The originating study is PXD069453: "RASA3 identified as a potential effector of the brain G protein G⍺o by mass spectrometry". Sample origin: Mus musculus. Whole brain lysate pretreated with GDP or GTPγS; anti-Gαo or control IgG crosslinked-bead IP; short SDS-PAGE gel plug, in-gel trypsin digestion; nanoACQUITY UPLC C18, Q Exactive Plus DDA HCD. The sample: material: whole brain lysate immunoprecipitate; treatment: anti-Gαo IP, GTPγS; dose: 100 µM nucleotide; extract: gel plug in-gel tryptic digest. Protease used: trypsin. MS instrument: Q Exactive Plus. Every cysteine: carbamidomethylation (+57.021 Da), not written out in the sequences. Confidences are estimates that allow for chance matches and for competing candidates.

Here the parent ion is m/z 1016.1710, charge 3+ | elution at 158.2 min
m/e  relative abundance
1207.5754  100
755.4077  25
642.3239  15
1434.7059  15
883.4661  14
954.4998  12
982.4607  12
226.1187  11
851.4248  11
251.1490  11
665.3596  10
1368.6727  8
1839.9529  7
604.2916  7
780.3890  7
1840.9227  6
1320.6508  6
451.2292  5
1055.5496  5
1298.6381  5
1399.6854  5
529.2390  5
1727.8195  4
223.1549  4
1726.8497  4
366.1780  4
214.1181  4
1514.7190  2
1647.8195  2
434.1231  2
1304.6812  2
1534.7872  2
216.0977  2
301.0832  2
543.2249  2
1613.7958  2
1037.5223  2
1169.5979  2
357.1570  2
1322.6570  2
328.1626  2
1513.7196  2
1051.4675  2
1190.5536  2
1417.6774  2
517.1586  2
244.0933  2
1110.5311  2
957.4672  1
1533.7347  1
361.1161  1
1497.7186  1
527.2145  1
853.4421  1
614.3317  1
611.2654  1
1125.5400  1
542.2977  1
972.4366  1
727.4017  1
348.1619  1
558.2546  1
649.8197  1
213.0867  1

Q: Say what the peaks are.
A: y3 at 451.23 | y3 2+ at 226.12 | y5 at 665.36 | y6 at 780.39 | y7 at 851.42 | y8 at 982.46 | y9 at 1110.53 | y10 at 1207.58 | y10 2+ at 604.29 | y11 at 1320.65 | y12 at 1434.71 | y14 at 1647.82 | b2 at 251.15 | b3 at 366.18 | b4 at 529.24 | b5 at 642.32 | b6 at 755.41 | b7 at 883.47 | b8 at 954.50 | b9 at 1055.55 | b10 at 1169.60 | b11 at 1298.64 | b11 2+ at 649.82 | b12 at 1399.69 | b13 at 1513.72 | b15 at 1726.85 | y10-NH3 at 1190.55 | y12-NH3 at 1417.68 | b3-H2O at 348.16 | b20-NH3 2+ at 1125.54 | a2 at 223.15 | a5 at 614.33 | internal NV at 214.12 | internal TN at 216.10 | internal NE at 244.09 | internal NVN at 328.16 | internal PQM at 357.16 | internal PQMAD at 543.22 | b13 13C at 1514.72

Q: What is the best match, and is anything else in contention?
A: HLDYLIQATNETNVNIPQMADTLFER
Certainty: secure, 99%

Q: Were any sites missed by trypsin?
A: No missed cleavages.

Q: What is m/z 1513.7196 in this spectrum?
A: The ion b13 gives the peak at m/z 1513.7196; it corresponds to the first 13 residues (HLDYLIQATNETN), charge 1+.

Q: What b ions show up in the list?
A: b2, b3, b4, b5, b6, b7, b8, b9, b10, b11, b12, b13 and b15.

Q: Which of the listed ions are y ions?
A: y3, y5, y6, y7, y8, y9, y10, y11, y12 and y14.